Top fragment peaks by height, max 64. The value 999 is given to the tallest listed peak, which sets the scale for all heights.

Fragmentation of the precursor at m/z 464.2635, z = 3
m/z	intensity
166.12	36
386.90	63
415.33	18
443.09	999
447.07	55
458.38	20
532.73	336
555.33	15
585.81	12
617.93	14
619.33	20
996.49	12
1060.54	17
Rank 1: [TMT6plex]-M[Oxidation]LEAQLERR 0.90
Chemical formula: C55[13C]4H104N17[15N]O18S
Error: +6.1 ppm
Backbone bonds with an ion: 2 of 8
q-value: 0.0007
Protein's organism: Homo sapiens
Observed mass: 1389.769 Da
Stretches of unproven order: M1-E3, A4-E7
Annotation: 166.12 [y2 2+], 386.90 [y6 2+], 619.33 [b3], 1060.54 [b7], 443.09 [y3-NH3 or y7-NH3 2+]

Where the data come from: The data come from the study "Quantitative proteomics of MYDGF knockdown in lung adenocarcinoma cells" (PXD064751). The sample is from Homo sapiens. The study examines which biological processes MYDGF regulates in lung cells, following its identification as a candidate regulator in EGFR wild-type lung adenocarcinoma. Cells from a normal lung fibroblast line, an EGFR wild-type and an EGFR-mutant adenocarcinoma line were treated with control or MYDGF siRNA and compared by TMT 6-plex proteomics. All six runs are strong cation exchange fractions of one pooled TMT mix. The protease here was trypsin. Recorded with CID fragmentation (instrument: Orbitrap Fusion Lumos). Fragment m/z values are accurate only to about 0.5.